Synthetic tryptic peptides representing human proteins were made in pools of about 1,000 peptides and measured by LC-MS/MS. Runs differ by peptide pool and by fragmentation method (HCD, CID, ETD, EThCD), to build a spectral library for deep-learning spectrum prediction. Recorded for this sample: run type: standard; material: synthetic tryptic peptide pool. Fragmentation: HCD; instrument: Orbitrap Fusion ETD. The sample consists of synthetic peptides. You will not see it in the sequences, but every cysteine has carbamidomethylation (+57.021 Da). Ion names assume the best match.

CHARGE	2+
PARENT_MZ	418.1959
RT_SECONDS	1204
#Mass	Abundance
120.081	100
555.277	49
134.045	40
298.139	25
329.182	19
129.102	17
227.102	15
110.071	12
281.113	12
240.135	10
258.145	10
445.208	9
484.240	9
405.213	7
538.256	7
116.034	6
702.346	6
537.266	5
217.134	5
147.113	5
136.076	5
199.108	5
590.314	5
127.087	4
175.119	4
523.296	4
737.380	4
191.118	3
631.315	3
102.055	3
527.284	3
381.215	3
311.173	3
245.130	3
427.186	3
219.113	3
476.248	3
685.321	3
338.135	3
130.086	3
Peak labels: {"y1": 134.045, "y2": 281.113, "b2": 258.145, "b4": 484.240, "b5": 555.277, "b6": 702.346, "y1-H2O": 116.034, "b2-H2O": 240.135, "b5-H2O": 537.266, "b5-NH3": 538.256, "b6-NH3": 685.321, "a5": 527.284, "int. AF-CO": 191.118, "int. EP-CO": 199.108, "int. AF": 219.113, "int. EP": 227.102, "int. PEA": 298.139, "int. EPEA": 427.186, "int. PEAF": 445.208, "Imm-E": 102.055, "Imm-F": 120.081}
Candidate peptides:
- KEPEAFD (very high, 98%)
Formula: C37H54N8O14
Calculated monoisotopic mass: 834.3759 Da
Error: +1.6 ppm
Bonds covered: 4 of 6
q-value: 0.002
Observed mass: 834.377 Da
Specificity: one end was not made by the enzyme
Residues the ladder does not order: K1-E2, P3-E4